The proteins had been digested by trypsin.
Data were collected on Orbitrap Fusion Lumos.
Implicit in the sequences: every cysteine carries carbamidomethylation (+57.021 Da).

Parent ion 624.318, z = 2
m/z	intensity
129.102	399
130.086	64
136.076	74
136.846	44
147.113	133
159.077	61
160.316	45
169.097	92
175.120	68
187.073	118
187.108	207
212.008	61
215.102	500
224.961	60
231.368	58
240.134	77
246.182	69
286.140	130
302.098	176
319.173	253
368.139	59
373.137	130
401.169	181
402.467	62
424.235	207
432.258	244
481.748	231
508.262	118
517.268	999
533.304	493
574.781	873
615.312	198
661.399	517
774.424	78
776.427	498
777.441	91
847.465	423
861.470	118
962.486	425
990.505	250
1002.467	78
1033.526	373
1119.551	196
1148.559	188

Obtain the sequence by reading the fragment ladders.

The precursor has m/z 624.318 and charge 2+, which gives a neutral mass of 1246.621 Da.

y series, read from the C-terminus, starting from water plus a proton (19.018):
y1 175.120: +156.102 = R
y3 319.173: +144.053 = a gap that fits G + S (order open)
y4 432.258: +113.085 = L/I
y5 533.304: +101.046 = T
y6 661.399: +128.095 = K
y7 776.427: +115.028 = D
y8 847.465: +71.038 = A
y9 962.486: +115.021 = D
y10 1033.526: +71.040 = A
y11 1148.559: +115.033 = D
Going from the last y ion to the whole peptide (MH+): 99.07 = V

Beginning at a proton (1.007), read the b ions from the N-terminus:
b2 215.102: +214.095 = a gap that fits D + V (order open)
b3 286.140: +71.038 = A
b4 401.169: +115.029 = D

From these steps alone: VDADADKTL[144.053]R. Each L may be isoleucine.

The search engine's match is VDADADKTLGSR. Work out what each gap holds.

144.053 = GS (calculated 144.053)
Its calculated mass is 1246.615 Da, and the precursor gives 1246.621.

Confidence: 0.99
Matched peaks:
ion	m/z
internal DA-CO	159.077
y1	175.120
internal DA	187.073
a2	187.108
b2	215.102
b3	286.140
internal DAD	302.098
y3	319.173
internal DADA	373.137
b4	401.169
y8^2+	424.235
y4	432.258
y9^2+	481.748
y10-H2O^2+	508.262
y10^2+	517.268
y5	533.304
y11^2+	574.781
precursor-H2O^2+	615.312
y6	661.399
y7	776.427
y8	847.465
y9	962.486
y10	1033.526
y11	1148.559